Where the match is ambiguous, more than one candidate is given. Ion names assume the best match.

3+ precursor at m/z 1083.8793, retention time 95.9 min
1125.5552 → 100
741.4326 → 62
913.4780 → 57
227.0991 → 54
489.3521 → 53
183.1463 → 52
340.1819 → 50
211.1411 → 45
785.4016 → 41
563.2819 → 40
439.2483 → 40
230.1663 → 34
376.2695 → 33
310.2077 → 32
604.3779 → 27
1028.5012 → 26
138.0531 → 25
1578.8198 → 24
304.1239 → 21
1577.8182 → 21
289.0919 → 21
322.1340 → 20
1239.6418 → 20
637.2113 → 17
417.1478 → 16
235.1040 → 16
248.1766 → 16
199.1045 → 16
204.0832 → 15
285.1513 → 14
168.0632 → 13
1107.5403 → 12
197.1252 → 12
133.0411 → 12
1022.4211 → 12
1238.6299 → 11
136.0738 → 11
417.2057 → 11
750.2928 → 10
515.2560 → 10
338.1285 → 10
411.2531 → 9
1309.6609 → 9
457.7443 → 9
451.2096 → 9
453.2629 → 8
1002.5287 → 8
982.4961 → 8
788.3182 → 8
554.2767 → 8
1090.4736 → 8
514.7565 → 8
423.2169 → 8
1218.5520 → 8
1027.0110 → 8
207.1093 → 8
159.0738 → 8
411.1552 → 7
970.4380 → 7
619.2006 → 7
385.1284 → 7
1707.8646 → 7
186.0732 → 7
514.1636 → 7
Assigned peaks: 376.2695 -> y1; 489.3521 -> y2; 604.3779 -> y3; 741.4326 -> y4; 913.4780 -> y6; 1028.5012 -> y7; 514.7565 -> y7²⁺; 1125.5552 -> y8; 563.2819 -> y8²⁺; 1238.6299 -> y9; 1577.8182 -> y12; 235.1040 -> b2; 322.1340 -> b3; 1022.4211 -> b9; 1107.5403 -> y8-H2O; 554.2767 -> y8-H2O²⁺; 304.1239 -> b3-H2O; 417.2057 -> b4-H2O; 207.1093 -> a2; 159.0738 -> AS internal; 183.1463 -> PI-CO internal; 197.1252 -> VP internal; 199.1045 -> EP-CO internal; 211.1411 -> PI internal; 227.0991 -> EP internal; 285.1513 -> NGI internal; 289.0919 -> C(cam)Q internal; 310.2077 -> IVP internal; 340.1819 -> PEI internal; 385.1284 -> PDGD internal; 417.1478 -> C(cam)QQ internal; 439.2483 -> PIVE internal; 453.2629 -> PEIL internal; 637.2113 -> PDGDHD internal; 133.0411 -> immonium C(cam); 136.0738 -> immonium Y; 230.1663 -> tag ion; 515.2560 -> y7²⁺ M+1; 1578.8198 -> y12 M+1
Leading candidate: YASIC(cam)QQNGIVPIVEPEILPDGDHDLK(tmt) - 0.90
Explained intensity: 78%; Neutral mass: 3248.616 Da

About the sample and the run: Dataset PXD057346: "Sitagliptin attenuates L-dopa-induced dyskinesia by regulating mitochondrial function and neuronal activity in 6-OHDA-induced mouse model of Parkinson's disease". Sampled organism(s): Mus musculus. Protein digestion was performed with trypsin. Instrument = Orbitrap Exploris 240; fragmentation = HCD.